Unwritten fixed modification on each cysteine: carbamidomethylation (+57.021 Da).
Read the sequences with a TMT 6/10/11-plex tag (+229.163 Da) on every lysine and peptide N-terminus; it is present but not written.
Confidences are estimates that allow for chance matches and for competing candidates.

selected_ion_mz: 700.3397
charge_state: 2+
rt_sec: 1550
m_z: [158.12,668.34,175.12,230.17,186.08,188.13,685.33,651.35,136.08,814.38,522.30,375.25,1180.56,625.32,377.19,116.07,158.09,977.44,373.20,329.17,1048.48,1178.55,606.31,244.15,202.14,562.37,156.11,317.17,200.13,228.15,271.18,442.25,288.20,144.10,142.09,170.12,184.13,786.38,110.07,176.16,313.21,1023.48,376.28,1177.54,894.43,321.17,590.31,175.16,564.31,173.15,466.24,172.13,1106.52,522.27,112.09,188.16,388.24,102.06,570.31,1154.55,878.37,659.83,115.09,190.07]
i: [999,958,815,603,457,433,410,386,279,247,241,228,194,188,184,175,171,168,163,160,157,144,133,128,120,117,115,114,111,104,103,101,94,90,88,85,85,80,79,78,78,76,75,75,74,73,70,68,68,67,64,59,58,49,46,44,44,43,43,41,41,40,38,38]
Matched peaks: immonium E at 102.06 | immonium R-NH3 at 112.09 | immonium Y at 136.08 | y(1)-NH3 at 158.09 | y(1) at 175.12 | cleaved tag at 230.17 | y(2)-NH3 at 271.18 | y(2) at 288.20 | y(5)-H2O^2+ at 317.17 | b(2)-CH4SO at 442.25 | y(4) at 522.30 | b(3)-CH4SO at 570.31 | a(3) at 606.31 | y(5) at 651.35 | parent-CH4SO^2+ at 668.34 | b(4)-CH4SO at 685.33 | b(5)-CH4SO at 814.38 | b(5) at 878.37 | y(7) at 894.43 | b(6)-CH4SO at 977.44 | y(8) at 1023.48 | b(7)-CH4SO at 1048.48
Peptide call: M[Oxidation]EQDEYALR (0.99)
Modifications: oxidation on M1
Calculated monoisotopic mass: 1398.6652 Da
Precursor mass error: -0.3 ppm
Explained intensity: 48%
Cleavages seen: 6 of 8
Species: Mus musculus
Precursor neutral mass: 1398.665 Da

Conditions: Sample: Mus musculus. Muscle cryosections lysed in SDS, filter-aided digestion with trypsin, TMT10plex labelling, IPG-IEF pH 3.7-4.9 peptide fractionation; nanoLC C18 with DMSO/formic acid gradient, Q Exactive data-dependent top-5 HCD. Sample conditions: strain: C57BL/6 background; material: tibialis anterior muscle; health: mixed: healthy and Duchenne muscular dystrophy models; time: 80 weeks of age; multiplexed genotypes: wild type, mdx, mdx52 (3 mice each); fraction: IEF fraction 19. Proteins were proteolysed with trypsin. MS2 spectra: HCD, acquired on Q Exactive.